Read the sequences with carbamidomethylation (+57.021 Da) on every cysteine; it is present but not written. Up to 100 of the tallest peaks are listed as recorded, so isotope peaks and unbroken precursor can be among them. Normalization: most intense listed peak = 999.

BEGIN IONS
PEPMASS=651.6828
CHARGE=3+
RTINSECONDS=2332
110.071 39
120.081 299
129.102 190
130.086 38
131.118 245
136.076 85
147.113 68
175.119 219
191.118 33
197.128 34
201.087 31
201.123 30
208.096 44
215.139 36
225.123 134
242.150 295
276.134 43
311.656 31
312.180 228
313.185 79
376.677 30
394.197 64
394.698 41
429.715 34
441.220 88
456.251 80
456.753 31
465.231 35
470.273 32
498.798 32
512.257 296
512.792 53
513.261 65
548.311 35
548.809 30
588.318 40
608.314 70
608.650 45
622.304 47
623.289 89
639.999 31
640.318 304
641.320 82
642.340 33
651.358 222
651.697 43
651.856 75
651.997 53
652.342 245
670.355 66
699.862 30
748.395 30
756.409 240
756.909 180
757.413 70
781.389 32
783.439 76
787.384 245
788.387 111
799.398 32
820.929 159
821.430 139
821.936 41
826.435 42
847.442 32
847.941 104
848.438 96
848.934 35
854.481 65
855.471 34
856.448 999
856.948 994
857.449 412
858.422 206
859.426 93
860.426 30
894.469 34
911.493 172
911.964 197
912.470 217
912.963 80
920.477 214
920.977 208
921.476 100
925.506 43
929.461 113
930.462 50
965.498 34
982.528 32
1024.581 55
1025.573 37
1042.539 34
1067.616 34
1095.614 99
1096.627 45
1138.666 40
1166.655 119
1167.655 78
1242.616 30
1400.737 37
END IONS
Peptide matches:
* LQAELRAELAAFQAEHR (0.99)
Modified residues: none
Elemental formula: C85H137N27O26
Theoretical neutral mass: 1952.0228 Da
Neutral mass: 1952.027 Da
Order taken from the database: A7-E8
Peak annotations: 110.071 (Imm-H), 120.081 (Imm-F), 175.119 (y1), 201.087 (AE internal), 225.123 (b2-NH3), 242.150 (b2), 276.134 (FQ internal), 311.656 (y5-H2O(2+)), 312.180 (y2), 313.185 (y2 13C), 394.197 (y6(2+)), 394.698 (y6(2+) 13C), 429.715 (y7(2+)), 441.220 (y3), 456.251 (b8(2+)), 456.753 (b8(2+) 13C), 465.231 (y8(2+)), 470.273 (AELR internal), 512.257 (y4), 512.792 (b9(2+)), 513.261 (y4 13C), 548.311 (b10(2+)), 548.809 (b10(2+) 13C), 622.304 (y5-H2O), 623.289 (y5-NH3), 640.318 (y5), 641.320 (y5 13C), 699.862 (y12(2+)), 748.395 (b14-NH3(2+)), 756.409 (y13(2+)), 756.909 (y13(2+) 13C), 757.413 (y13(2+) 13C2), 787.384 (y6), 788.387 (y6 13C), 820.929 (y14(2+)), 821.430 (y14(2+) 13C), 821.936 (y14(2+) 13C2), 847.442 (y15-H2O(2+)), 847.941 (y15-NH3(2+)), 848.438 (y15-NH3(2+) 13C), 848.934 (y15-NH3(2+) 13C2), 856.448 (y15(2+)), 856.948 (y15(2+) 13C), 857.449 (y15(2+) 13C2), 858.422 (y7), 859.426 (y7 13C), 860.426 (y7 13C2), 894.469 (b8-NH3), 911.493 (b8), 911.964 (y16-NH3(2+)), 912.470 (y16-NH3(2+) 13C), 920.477 (y16(2+)), 920.977 (y16(2+) 13C), 921.476 (y16(2+) 13C2), 929.461 (y8), 930.462 (y8 13C), 1024.581 (b9), 1042.539 (y9), 1067.616 (a10), 1095.614 (b10), 1166.655 (b11), 1167.655 (b11 13C), 1242.616 (y11)

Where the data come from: Sample conditions: run type: standard. Precursors were fragmented using HCD. Origin: chemical peptide synthesis.